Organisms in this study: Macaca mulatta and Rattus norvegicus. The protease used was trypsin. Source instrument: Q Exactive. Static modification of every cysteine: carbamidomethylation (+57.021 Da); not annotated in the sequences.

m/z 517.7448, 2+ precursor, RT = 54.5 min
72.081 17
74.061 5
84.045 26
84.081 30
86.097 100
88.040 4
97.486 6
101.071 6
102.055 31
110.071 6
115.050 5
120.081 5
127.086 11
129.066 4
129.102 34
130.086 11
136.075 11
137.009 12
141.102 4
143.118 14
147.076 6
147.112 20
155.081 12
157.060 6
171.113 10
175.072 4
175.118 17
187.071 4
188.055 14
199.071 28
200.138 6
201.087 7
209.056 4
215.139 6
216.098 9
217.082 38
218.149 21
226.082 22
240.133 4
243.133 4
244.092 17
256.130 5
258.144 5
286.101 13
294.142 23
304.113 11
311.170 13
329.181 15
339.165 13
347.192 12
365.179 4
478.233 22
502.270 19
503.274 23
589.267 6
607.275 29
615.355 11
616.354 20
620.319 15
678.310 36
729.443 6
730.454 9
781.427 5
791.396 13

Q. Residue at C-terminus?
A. Lysine, written K.

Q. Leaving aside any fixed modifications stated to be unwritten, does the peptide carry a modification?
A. No, none.

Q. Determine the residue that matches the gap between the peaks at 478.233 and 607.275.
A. The difference is 129.042, which corresponds to glutamate (E), residue mass 129.043.

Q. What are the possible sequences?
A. ENLAEMEAK 0.99

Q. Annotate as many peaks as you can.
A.
ion	m/z
y_1	147.112
y_2	218.149
y_3	347.192
y_4	478.233
y_5	607.275
y_6	678.310
y_7	791.396
b_2	244.092
y_1-H2O	129.102
y_1-NH3	130.086
y_2-H2O	200.138
y_5-H2O	589.267
b_2-H2O	226.082
b_3-H2O	339.165
a_1	102.055
a_2	216.098
a_3	329.181
internal-AE	201.087
Imm-E-H2O	84.045
Imm-K-NH3	84.081
Imm-L/I	86.097

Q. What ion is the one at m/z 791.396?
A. The signal at m/z 791.396 is annotated y_7: the last 7 residues (LAEMEAK), charge 1+.

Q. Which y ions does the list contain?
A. y1, y2, y3, y4, y5, y6 and y7.

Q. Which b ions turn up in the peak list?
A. b2.